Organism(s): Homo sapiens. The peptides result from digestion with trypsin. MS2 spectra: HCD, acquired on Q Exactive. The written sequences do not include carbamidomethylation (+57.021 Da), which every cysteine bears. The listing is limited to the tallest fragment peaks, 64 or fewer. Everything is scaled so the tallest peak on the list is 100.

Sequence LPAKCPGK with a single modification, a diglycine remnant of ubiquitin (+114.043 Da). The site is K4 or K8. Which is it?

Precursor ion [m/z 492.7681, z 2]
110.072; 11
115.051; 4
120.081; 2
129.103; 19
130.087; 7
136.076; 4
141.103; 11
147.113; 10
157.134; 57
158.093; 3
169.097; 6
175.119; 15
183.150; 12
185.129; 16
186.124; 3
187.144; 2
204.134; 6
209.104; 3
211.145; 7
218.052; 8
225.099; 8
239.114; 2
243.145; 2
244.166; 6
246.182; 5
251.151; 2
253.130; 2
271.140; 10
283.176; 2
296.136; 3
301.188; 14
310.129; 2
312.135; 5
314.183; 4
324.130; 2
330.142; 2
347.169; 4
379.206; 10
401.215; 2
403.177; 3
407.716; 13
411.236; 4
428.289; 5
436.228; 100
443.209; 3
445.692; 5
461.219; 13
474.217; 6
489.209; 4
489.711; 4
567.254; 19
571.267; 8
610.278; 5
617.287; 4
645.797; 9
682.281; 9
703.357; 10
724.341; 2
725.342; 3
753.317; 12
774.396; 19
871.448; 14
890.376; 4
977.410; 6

Supporting ion data: y1 at 147.113, y3 at 301.188 and y4 at 461.219. Fit: K4, not K8. The site is K4, and the peptide is written LPAK[GG]CPGK.

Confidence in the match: 99%
Ions assigned: y7^2 (436.228); y6 (774.396); y1-H2O (129.103); y7 (871.448); y3 (301.188); y4 (461.219); a2 (183.150); y1 (147.113); y5 (703.357); internal PAK[GG]C (571.267); b2 (211.145); y1-NH3 (130.087); internal AK[GG]C (474.217); y2 (204.134); internal PAK[GG] (411.236); y2-H2O (186.124); y4-H2O (443.209); internal PAK[GG]CPG (725.342); y3-H2O (283.176)